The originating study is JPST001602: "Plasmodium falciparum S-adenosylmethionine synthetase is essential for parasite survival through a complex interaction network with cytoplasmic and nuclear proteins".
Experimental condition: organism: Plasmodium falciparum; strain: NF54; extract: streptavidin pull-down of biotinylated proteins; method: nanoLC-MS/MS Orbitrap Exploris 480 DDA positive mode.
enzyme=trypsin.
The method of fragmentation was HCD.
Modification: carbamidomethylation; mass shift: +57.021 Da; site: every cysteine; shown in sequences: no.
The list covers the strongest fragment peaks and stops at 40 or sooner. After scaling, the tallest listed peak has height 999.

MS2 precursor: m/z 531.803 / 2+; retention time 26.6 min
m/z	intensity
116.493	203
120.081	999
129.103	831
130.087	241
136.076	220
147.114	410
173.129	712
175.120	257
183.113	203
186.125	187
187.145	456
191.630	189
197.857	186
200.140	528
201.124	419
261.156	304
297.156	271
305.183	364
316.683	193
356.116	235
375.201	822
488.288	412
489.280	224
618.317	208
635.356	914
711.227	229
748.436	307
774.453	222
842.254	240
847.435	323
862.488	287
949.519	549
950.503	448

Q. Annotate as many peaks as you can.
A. imm. F 120.081 | y1-18 129.103 | y1-17 130.087 | y1 147.114 | a2 173.129 | b2-18 183.113 | b2 201.124 | y2 261.156 | b3-18 297.156 | y3 375.201 | y4 488.288 | y5-17 618.317 | y5 635.356 | y6 748.436 | y7 862.488 | y8 949.519

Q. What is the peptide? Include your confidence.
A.
#1 ISNIFINNK, 0.99

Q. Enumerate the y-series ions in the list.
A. y1, y2, y3, y4, y5, y6, y7 and y8.

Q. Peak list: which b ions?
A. b2.